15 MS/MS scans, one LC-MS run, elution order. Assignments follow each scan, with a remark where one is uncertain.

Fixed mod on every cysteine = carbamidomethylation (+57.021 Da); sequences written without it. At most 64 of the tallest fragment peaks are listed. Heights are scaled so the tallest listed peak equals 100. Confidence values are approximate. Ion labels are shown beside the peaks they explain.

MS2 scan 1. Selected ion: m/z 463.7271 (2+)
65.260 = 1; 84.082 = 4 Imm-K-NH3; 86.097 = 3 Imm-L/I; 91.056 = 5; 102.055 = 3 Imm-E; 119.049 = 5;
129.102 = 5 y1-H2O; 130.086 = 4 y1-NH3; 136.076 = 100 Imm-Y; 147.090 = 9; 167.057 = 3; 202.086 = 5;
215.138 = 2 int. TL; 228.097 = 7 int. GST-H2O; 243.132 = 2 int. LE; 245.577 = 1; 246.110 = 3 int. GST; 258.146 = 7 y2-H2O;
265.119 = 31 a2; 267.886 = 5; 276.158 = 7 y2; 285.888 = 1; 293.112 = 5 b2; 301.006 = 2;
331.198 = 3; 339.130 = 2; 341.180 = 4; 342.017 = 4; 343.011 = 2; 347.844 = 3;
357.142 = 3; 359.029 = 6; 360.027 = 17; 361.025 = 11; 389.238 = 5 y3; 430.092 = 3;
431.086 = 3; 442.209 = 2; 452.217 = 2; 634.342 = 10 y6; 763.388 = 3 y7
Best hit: YEGSTLEK (good, 95%)
PTMs: none; Taxon: Streptococcus pneumoniae

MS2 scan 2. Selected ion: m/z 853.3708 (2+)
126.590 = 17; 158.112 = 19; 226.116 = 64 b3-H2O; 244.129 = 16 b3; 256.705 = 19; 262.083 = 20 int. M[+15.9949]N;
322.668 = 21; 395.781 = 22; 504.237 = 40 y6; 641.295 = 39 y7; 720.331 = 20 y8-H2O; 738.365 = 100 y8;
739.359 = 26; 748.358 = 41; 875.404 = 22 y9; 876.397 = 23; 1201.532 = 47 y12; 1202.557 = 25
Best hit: GSVM[+15.9949]NPNDHPHGGGEGK (good, 90%)
PTMs: oxidation on M4; Taxon: Streptococcus pneumoniae

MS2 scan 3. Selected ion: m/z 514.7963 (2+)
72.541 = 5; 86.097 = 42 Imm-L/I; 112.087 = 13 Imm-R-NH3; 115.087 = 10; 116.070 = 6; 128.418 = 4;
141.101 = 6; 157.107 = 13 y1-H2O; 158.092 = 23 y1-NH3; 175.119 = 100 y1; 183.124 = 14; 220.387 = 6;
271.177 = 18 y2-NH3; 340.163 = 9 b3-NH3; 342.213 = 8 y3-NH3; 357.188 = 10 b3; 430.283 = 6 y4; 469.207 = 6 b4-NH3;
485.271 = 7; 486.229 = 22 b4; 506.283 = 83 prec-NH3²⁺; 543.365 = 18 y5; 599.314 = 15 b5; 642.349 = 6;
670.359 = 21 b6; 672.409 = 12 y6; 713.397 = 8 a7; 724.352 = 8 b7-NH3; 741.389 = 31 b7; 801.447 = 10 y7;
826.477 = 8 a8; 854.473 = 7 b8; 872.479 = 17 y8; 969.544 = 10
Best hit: RAEEIAALR (firm, 99%)
PTMs: none; Taxon: Streptococcus pneumoniae

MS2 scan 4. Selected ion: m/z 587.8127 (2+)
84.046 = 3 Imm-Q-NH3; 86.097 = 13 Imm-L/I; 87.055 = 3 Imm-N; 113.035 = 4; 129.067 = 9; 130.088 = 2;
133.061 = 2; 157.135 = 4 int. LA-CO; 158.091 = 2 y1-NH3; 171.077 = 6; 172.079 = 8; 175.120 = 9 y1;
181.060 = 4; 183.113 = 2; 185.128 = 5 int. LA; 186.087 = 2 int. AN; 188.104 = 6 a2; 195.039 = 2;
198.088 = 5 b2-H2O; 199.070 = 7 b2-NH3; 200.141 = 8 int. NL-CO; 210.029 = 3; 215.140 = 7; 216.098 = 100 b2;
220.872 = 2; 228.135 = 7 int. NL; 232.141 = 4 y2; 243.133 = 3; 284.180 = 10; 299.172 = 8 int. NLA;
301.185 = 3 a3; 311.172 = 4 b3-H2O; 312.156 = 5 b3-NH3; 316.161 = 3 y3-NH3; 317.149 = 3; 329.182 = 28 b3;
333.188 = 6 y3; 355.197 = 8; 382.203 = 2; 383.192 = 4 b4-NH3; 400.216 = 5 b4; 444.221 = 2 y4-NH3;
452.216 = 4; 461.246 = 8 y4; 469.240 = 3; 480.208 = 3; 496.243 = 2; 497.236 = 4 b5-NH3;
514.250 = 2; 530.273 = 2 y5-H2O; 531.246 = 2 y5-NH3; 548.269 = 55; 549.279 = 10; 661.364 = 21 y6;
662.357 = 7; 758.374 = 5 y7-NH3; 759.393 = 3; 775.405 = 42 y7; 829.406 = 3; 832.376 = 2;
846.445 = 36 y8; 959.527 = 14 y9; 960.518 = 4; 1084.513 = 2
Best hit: TNLANISQTGR (firm, 99%)
PTMs: none; Taxon: Streptococcus pneumoniae

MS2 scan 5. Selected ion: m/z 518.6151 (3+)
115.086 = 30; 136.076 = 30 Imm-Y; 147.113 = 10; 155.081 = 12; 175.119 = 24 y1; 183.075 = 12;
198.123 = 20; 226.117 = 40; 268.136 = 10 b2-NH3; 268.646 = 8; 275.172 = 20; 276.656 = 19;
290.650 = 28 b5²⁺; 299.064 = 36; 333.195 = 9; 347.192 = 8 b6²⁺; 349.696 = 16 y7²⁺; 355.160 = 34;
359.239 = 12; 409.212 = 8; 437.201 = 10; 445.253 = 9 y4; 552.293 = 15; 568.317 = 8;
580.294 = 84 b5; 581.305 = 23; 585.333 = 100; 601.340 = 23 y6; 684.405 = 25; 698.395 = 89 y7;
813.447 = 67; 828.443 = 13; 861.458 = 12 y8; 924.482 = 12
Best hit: QRGTHIYPGVNVGR (good, 90%)
PTMs: none; Taxon: Streptococcus pneumoniae

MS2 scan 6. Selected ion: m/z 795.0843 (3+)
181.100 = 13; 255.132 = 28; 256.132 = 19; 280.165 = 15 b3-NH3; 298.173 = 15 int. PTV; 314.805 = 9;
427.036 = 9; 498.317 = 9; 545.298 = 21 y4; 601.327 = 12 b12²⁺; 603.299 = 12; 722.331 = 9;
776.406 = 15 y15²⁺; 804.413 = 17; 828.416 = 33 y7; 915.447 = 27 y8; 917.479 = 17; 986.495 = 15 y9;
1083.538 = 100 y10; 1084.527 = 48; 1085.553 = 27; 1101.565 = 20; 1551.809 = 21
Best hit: KAPTVPTHPSQGVPASPADEIQR (good, 90%)
PTMs: none; Taxon: Streptococcus pneumoniae

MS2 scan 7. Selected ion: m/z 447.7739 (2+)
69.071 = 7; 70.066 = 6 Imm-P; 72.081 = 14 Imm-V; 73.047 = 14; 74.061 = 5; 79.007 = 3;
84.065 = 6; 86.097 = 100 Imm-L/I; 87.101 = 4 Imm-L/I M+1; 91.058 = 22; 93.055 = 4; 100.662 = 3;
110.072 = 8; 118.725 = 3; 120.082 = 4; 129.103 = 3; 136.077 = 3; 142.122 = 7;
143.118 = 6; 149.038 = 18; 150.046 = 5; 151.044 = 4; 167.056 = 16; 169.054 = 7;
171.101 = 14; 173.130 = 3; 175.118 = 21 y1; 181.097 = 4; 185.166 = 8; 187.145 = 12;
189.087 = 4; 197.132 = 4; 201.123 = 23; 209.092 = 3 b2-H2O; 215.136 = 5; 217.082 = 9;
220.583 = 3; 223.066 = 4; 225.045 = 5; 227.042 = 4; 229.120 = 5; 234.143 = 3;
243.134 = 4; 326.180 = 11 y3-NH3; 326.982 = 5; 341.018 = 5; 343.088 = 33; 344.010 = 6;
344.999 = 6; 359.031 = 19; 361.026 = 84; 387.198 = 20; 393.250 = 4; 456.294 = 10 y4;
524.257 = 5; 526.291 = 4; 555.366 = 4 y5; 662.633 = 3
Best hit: EPLVLPAR (good, 90%)
PTMs: none; Taxon: Streptococcus pneumoniae

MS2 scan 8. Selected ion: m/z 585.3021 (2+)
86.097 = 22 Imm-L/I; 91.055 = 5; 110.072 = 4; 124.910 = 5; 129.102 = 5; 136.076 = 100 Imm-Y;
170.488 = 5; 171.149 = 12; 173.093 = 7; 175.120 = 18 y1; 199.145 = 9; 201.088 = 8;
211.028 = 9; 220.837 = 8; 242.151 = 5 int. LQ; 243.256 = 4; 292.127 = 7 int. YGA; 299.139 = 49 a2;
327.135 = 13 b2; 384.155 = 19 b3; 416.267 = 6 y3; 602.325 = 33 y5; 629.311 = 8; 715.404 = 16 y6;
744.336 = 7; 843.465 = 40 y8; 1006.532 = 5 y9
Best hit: YYGAIGELQR (firm, 99%)
PTMs: none; Taxon: Streptococcus pneumoniae

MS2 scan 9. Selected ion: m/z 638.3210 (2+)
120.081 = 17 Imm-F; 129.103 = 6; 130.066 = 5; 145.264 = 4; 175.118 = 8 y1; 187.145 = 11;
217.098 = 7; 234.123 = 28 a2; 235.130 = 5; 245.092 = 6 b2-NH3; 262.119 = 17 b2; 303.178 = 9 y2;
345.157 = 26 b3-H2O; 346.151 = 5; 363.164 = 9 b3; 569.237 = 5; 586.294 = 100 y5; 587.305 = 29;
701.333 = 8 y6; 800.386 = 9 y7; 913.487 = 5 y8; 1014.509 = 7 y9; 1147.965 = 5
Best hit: NFTIVDPGEQR (firm, 99%)
PTMs: none; Taxon: Streptococcus pneumoniae

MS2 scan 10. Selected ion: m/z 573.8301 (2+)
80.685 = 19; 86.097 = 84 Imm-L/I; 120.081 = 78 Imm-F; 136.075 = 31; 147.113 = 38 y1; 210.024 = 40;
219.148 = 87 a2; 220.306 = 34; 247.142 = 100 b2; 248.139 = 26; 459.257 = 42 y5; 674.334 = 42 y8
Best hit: VFILTGGPGTGK (good, 90%)
PTMs: none; Taxon: Streptococcus pneumoniae

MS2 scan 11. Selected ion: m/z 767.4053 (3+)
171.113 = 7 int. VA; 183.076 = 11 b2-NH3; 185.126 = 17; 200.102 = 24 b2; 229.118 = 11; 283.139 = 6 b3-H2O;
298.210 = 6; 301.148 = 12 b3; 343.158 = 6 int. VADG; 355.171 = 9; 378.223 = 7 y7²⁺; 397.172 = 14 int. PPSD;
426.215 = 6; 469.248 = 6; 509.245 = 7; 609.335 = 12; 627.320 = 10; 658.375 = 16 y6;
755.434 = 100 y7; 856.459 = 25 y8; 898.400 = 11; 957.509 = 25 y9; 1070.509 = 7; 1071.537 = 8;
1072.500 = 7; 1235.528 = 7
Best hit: AQTATVADGTVTNLTTPPSDVLK (tentative, 60%)

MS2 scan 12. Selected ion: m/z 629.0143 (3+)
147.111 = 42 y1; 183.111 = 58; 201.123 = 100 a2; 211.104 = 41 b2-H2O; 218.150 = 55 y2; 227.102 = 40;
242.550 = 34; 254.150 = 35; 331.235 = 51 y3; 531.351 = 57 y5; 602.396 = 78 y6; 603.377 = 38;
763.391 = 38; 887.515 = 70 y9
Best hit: EVADKPASTVGEVASILAK (good, 90%)
PTMs: none; Taxon: Streptococcus pneumoniae

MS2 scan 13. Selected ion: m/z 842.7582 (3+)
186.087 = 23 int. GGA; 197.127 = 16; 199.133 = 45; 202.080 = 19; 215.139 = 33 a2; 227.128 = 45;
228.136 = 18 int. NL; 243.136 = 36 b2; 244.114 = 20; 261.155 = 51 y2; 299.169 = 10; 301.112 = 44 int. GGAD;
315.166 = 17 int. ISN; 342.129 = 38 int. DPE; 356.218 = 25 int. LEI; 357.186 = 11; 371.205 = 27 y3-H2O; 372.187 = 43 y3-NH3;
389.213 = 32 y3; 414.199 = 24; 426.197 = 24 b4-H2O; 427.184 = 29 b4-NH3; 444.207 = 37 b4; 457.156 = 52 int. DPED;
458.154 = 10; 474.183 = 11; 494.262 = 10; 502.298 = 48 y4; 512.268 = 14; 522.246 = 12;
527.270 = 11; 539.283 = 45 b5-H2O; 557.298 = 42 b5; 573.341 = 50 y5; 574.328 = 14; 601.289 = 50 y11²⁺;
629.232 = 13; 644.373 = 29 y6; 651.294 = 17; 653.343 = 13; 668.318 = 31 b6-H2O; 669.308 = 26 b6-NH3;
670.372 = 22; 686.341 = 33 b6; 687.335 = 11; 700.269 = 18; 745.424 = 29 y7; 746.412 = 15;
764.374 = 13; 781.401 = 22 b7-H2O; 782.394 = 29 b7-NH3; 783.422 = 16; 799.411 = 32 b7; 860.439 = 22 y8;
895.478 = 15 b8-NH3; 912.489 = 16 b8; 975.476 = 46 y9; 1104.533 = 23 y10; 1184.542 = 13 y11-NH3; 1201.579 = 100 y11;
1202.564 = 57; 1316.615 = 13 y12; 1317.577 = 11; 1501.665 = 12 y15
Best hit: EISNLEILLGGADPEDDTAALQNK (firm, 99%)
PTMs: none; Taxon: Streptococcus pneumoniae

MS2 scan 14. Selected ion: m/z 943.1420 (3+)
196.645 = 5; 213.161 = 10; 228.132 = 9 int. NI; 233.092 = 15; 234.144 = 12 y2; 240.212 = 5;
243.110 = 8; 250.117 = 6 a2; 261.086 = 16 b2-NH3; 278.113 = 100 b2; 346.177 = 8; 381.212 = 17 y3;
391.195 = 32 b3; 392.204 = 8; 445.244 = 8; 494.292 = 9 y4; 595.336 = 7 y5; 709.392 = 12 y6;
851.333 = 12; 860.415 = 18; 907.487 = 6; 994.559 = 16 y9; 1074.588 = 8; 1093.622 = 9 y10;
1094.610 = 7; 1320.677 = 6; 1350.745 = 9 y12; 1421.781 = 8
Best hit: YNIVLANSDEDNEKEVSVVNTLFSK (good, 90%)
PTMs: none; Taxon: Streptococcus pneumoniae

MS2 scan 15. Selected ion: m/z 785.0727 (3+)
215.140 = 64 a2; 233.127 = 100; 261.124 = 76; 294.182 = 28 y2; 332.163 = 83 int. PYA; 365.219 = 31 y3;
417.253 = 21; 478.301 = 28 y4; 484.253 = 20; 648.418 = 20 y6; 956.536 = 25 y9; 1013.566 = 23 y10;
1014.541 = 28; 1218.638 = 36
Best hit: EIPYAISNTFGFGGHNAVLAFK (good, 90%)
PTMs: none; Taxon: Streptococcus pneumoniae

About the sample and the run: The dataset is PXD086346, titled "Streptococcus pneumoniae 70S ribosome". Organism(s): Streptococcus pneumoniae TIGR4. Sample conditions: strain: TIGR4; material: purified 70S ribosome; extract: in-gel trypsin digest, three gel slices. Digestion enzyme: trypsin. Mass spectrometer: Q Exactive HF.